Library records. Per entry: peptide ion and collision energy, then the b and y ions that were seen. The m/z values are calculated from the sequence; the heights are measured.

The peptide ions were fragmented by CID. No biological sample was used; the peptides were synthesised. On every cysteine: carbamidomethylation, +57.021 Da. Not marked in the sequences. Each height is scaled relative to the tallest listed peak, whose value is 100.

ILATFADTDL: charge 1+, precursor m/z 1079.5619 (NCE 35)
534.24   1 "y5"
546.33   10 "b5"
617.37   8 "b6"
681.31   11 "y6"
732.39   21 "b7"
782.36   17 "y7"
833.44   28 "b8"
853.39   13 "y8"
948.47   100 "b9"
966.48   6 "y9"

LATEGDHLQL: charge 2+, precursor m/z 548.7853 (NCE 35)
185.13   10 "b2"
260.16   6 "y2"
286.18   5 "b3"
373.24   3 "y3"
415.22   5 "b4"
419.21   6 "b8++"
456.72   35 "y8++"
472.24   2 "b5"
483.24   100 "b9++"
492.24   8 "y9++"
510.30   4 "y4"
587.27   3 "b6"
625.33   3 "y5"
682.35   21 "y6"
724.33   3 "b7"
811.39   7 "y7"
837.41   13 "b8"
912.44   39 "y8"
965.47   12 "b9"
983.48   3 "y9"

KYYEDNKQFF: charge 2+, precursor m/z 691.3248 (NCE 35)
292.17   8 "b2"
313.15   33 "y2"
441.21   8 "y3"
455.23   17 "b3"
464.21   3 "y7++"
471.22   6 "b7++"
535.25   19 "b8++"
545.75   11 "y8++"
569.31   11 "y4"
584.27   22 "b4"
608.79   100 "b9++"
627.28   14 "y9++"
683.35   36 "y5"
699.30   22 "b5"
798.38   22 "y6"
813.34   11 "b6"
927.42   11 "y7"
941.44   58 "b7"
1069.49   33 "b8"
1090.48   31 "y8"
1253.55   36 "y9"

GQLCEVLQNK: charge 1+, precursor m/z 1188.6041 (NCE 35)
389.21   35 "y3"
459.20   4 "b4"
502.30   100 "y4"
588.24   9 "b5"
601.37   39 "y5"
687.31   41 "b6"
730.41   20 "y6"
800.40   57 "b7"
890.44   36 "y7"
928.46   37 "b8"
1003.52   43 "y8"
1042.50   20 "b9"
1131.58   1 "y9"